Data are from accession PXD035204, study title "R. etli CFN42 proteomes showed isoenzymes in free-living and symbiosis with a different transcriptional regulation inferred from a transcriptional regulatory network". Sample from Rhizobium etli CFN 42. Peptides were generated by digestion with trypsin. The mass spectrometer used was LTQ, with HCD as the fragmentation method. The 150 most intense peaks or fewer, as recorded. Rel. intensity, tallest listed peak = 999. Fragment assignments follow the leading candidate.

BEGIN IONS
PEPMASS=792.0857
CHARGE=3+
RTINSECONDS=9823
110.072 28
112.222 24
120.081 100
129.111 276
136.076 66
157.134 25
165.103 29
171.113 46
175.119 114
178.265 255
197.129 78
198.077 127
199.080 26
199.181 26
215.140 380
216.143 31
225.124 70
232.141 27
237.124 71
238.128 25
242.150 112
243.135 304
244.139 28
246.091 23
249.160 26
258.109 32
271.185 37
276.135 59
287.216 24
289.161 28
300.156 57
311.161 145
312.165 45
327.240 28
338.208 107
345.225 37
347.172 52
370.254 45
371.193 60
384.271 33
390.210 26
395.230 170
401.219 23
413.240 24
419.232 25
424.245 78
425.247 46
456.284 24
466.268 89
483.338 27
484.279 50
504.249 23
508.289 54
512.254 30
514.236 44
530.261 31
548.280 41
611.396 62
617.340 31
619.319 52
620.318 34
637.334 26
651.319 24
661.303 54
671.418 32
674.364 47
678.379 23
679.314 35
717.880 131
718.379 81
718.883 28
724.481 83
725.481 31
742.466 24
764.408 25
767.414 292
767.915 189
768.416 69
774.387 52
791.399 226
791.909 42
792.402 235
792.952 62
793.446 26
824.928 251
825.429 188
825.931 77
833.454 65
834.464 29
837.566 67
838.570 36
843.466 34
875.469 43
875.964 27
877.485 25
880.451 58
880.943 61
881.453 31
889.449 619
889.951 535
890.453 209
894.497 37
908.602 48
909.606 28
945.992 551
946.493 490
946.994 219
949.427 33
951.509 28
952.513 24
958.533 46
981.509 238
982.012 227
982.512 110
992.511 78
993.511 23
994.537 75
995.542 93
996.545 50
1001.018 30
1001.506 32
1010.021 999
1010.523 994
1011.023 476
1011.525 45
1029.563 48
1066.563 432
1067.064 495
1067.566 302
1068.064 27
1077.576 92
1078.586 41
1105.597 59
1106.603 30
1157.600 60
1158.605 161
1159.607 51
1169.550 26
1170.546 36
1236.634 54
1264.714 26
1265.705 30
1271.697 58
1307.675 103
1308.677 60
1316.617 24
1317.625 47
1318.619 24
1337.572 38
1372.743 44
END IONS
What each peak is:
* 175.119 = y(1) +R
* 232.141 = y(2) +G
* 345.225 = y(3) +I
* 508.289 = y(4) +Y
* 637.334 = y(5) +E
* 833.454 = y(7) +PV
* 1077.576 = y(9) +PF
* 617.340 = y(10) 2+ +R
* 674.364 = y(11) 2+ +N
* 717.880 = y(12) 2+ +S
* 767.414 = y(13) 2+ +V
* 824.928 = y(14) 2+ +D
* 889.449 = y(15) 2+ +E
* 945.992 = y(16) 2+ +I
* 981.509 = y(17) 2+ +A
* 1010.021 = y(18) 2+ +G
* 1066.563 = y(19) 2+ +L
* 243.135 = b(2) +EL
* 413.240 = b(4) +LG
* 484.279 = b(5) +A
* 619.319 = y(5)-H2O
* 880.451 = y(15)-H2O 2+
* 1001.018 = y(18)-H2O 2+
* 1001.506 = y(18)-NH3 2+
* 225.124 = b(2)-H2O
* 338.208 = b(3)-H2O
* 395.230 = b(4)-H2O
* 466.268 = b(5)-H2O
* 215.140 = a(2)
* 456.284 = a(5)
* 171.113 = internal LG
* 197.129 = internal PV
* 242.150 = internal LGA
* 371.193 = internal GAIE
* 120.081 = Imm-F
* 136.076 = Imm-Y
* 216.143 = a(2) isotope
* 244.139 = b(2) isotope
* 620.318 = y(5)-H2O isotope
* 718.379 = y(12) 2+ isotope
* 718.883 = y(12) 2+ 2nd isotope
* 767.915 = y(13) 2+ isotope
* 768.416 = y(13) 2+ 2nd isotope
* 825.429 = y(14) 2+ isotope
* 825.931 = y(14) 2+ 2nd isotope
* 834.464 = y(7) isotope
* 889.951 = y(15) 2+ isotope
* 890.453 = y(15) 2+ 2nd isotope
* 946.493 = y(16) 2+ isotope
* 946.994 = y(16) 2+ 2nd isotope
* 982.012 = y(17) 2+ isotope
* 982.512 = y(17) 2+ 2nd isotope
* 1010.523 = y(18) 2+ isotope
* 1011.023 = y(18) 2+ 2nd isotope
* 1011.525 = y(18) 2+ 3rd isotope
* 1067.064 = y(19) 2+ isotope
* 1067.566 = y(19) 2+ 2nd isotope
* 1068.064 = y(19) 2+ 3rd isotope
* 1078.586 = y(9) isotope
Best candidate: ELLGAIEDVSNRPFPVEYIGR (high)
Mods: none | Chemical formula: C107H168N28O33 | Calculated mass: 2373.2329 Da | Precursor error: +1.0 ppm | Cleavages seen: 17 of 20 | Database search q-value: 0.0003 | Protein match: UDP-glucose 4-epimerase (galE3, Q2K357) | Species: Rhizobium etli | Order not shown by the fragments: E1-L2, P13-F14, P15-V16